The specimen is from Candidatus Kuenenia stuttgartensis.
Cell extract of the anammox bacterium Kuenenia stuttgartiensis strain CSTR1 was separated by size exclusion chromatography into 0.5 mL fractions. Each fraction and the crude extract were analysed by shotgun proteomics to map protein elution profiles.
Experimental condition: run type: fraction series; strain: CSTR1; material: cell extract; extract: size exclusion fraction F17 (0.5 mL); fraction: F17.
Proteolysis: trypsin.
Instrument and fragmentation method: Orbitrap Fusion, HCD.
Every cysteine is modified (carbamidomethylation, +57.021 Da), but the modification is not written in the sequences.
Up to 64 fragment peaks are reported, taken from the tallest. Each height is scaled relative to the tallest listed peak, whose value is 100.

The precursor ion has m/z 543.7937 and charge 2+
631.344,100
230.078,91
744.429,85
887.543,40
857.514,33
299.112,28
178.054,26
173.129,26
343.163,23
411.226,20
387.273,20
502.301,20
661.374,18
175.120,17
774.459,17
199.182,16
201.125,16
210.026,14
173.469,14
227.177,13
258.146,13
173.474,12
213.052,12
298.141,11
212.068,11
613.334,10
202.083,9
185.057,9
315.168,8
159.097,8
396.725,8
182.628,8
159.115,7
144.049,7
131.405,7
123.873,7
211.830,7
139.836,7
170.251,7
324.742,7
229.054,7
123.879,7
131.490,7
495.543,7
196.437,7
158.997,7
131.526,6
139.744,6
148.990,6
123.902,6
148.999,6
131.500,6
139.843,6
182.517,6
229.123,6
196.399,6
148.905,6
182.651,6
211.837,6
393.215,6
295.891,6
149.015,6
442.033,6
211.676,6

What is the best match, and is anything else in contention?
DNLIEDLVR (confident, 99%)

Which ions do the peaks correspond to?
631.344 y5 | 230.078 b2 | 744.429 y6 | 857.514 y7 | 343.163 b3 | 387.273 y3 | 502.301 y4 | 175.120 y1 | 199.182 int LI-28 | 227.177 int LI | 213.052 b2-17 | 212.068 b2-18 | 613.334 y5-18 | 202.083 a2 | 315.168 a3